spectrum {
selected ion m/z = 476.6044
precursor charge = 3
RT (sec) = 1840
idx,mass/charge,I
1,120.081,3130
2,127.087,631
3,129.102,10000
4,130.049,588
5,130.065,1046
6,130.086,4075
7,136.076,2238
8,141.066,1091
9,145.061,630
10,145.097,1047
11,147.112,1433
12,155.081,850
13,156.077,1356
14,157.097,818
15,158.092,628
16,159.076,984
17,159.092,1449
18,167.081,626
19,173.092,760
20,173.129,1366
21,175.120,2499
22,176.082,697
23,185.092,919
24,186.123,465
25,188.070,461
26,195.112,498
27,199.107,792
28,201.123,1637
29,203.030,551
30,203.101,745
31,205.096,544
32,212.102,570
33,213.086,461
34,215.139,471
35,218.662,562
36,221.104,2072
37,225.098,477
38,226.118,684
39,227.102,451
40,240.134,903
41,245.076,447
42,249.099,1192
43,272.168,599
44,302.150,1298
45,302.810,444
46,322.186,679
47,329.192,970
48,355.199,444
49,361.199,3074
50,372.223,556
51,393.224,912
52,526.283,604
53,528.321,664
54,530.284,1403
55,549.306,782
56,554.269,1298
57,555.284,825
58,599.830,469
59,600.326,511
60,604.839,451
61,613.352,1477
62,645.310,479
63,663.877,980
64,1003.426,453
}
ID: TTIARNQAPSVAAK, probability 0.99
Modifications: none; Monoisotopic mass: 1426.7892 Da; Share of listed intensity explained: 37%; Backbone bonds with an ion: 7 of 13; Precursor neutral mass: 1426.791 Da; Order taken from the database: I3-R5, A8-V11
Ion assignments: y1-18 = 129.102, y1-17 = 130.086, y3^2 = 145.097, y1 = 147.112, b2-18 = 185.092, y2-17 = 201.123, b2 = 203.101, b5^2 = 272.168, y7^2 = 322.186, b6^2 = 329.192, internal-APSV = 355.199, b7^2 = 393.224, y12-17^2 = 604.839, y12^2 = 613.352, y13^2 = 663.877

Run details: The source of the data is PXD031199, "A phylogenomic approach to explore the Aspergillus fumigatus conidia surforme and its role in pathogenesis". The proteins underwent trypsin digestion. These spectra were measured on Q Exactive HF.